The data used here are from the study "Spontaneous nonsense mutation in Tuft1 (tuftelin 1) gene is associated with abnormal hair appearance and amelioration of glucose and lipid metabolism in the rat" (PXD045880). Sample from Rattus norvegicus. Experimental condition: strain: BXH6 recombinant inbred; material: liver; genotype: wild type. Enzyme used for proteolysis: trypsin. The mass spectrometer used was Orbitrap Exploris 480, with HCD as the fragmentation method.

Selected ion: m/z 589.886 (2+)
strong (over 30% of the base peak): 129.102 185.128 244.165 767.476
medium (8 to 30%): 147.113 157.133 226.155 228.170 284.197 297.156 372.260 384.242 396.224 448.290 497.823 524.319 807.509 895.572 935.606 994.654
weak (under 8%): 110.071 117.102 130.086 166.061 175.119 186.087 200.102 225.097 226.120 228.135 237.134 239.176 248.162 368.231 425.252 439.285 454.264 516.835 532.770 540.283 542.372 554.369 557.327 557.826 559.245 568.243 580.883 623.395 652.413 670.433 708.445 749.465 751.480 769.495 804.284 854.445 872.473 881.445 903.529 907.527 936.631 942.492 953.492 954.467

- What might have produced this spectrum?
  ALVKPQAVKPK [confident, 99%]

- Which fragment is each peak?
  129.102: y1-H2O+
767.476: y7+
244.165: y2+
185.128: b2+
524.319: internal PQAVK
228.170: internal VK
396.224: internal PQAV
935.606: b9+
807.509: b8+
157.133: a2+
448.290: y8++
895.572: y8+
226.155: y2-H2O+
284.197: b3+
497.823: y9++
372.260: y3+
384.242: y7++
297.156: internal PQA
147.113: y1+
516.835: b10++
708.445: b7+
580.883: p-H2O++
554.369: y10++
200.102: internal QA
226.120: internal PQ
130.086: y1-NH3+
425.252: internal KPQA

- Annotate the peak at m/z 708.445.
  That's b7+ at m/z 708.445, in other words the first 7 residues (ALVKPQA), charge 1+.

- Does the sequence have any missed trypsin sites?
  Zero missed sites.